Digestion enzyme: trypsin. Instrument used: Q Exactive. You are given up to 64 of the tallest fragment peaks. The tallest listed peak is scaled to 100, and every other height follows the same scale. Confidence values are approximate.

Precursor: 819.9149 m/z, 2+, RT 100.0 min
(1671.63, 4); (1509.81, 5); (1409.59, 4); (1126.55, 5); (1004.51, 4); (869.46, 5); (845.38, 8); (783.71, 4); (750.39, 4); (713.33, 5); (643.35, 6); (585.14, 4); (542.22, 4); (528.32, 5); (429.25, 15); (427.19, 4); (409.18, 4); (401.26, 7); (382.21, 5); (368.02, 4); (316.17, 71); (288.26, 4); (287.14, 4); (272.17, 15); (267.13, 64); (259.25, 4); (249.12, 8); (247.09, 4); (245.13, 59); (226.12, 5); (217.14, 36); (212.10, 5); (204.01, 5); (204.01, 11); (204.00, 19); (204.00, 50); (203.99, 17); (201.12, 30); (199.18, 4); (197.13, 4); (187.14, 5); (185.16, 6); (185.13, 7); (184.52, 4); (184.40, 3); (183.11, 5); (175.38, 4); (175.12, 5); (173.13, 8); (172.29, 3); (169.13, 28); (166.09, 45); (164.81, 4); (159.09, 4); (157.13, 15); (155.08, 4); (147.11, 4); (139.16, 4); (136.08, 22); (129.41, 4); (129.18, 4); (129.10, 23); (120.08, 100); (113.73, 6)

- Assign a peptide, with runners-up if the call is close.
  IMAIVDPNNTGFVTF
Certainty: near certain

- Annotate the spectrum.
  120.08,imm F
316.17,b3
267.13,y2
245.13,b2
166.09,y1
217.14,a2
201.12,int(VT)
429.25,b4
157.13,int(AI-CO)
173.13,int(VT-CO)
249.12,y2-H2O
185.13,int(AI)
401.26,a4
643.35,b6
212.10,int(PN)
528.32,b5
183.11,int(VT-H2O)
1126.55,b11
427.19,int(PNNT)